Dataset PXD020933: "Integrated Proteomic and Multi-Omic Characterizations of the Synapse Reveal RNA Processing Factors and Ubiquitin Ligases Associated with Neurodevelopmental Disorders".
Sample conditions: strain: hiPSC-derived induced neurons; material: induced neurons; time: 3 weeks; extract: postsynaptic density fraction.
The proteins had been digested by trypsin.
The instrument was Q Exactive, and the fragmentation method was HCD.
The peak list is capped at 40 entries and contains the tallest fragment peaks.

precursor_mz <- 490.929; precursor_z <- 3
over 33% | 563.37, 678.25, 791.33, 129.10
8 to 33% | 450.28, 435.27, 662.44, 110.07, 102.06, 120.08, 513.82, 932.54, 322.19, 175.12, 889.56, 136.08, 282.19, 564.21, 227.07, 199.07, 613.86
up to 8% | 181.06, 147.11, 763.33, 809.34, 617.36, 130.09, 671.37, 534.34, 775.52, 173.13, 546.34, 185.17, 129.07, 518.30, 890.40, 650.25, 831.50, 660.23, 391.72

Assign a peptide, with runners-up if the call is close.
EDAEHNLVLFRK
Posterior probability: 99%
Also possible: none

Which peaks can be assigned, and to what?
a1 at 102.06, imm H at 110.07, imm F at 120.08, y1-H2O at 129.10, y1-NH3 at 130.09, y1 at 147.11, b2-H2O at 227.07, y4++ at 282.19, y3 at 450.28, y8++ at 513.82, y4-NH3 at 546.34, y4 at 563.37, b5-H2O at 564.21, y10++ at 613.86, y5 at 662.44, y11++ at 671.37, b6-H2O at 678.25, y6 at 775.52, b7-H2O at 791.33, b7 at 809.34, y7 at 889.56, b8-H2O at 890.40